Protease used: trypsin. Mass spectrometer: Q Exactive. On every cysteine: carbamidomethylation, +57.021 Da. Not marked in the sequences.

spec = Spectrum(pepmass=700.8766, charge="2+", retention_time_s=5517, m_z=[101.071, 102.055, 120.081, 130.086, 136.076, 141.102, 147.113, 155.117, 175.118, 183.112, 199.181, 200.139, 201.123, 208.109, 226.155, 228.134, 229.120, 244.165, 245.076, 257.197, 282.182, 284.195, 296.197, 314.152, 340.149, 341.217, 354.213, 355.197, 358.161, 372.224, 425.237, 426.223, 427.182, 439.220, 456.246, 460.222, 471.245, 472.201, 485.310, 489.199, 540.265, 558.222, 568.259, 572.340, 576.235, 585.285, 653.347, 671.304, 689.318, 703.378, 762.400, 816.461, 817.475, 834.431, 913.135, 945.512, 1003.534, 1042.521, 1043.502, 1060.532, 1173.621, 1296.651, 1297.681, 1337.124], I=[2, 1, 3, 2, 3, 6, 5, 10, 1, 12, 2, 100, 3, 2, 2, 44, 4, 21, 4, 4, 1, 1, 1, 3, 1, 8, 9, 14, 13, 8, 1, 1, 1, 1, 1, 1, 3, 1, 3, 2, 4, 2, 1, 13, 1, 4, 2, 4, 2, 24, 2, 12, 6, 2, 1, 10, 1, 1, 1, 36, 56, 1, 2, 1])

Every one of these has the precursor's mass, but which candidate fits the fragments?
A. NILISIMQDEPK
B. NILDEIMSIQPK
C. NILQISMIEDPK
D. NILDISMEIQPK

B, NILDEIMSIQPK.

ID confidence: 0.99
Fragment matches: a2 (200.14) | y10 (1173.62) | b2 (228.13) | y9 (1060.53) | y6 (703.38) | y2 (244.17) | y3-NH3 (355.20) | int. LDE (358.16) | y5 (572.34) | int. SI-H2O (183.11) | y7 (816.46) | y8 (945.51) | y3-H2O (354.21) | b3 (341.22) | y3 (372.22) | y1 (147.11) | int. LD (229.12) | int. DE (245.08) | b5 (585.29) | int. SI (201.12) | y4 (485.31) | int. ILDE (471.25) | imm(Q) (101.07) | y1-NH3 (130.09) | int. DEIM (489.20) | y2-H2O (226.16) | b4 (456.25) | y9-H2O (1042.52) | int. LDE-H2O (340.15) | int. MSIQ (460.22) | b5-NH3 (568.26) | imm(E) (102.06) | y9-NH3 (1043.50) | b4-NH3 (439.22)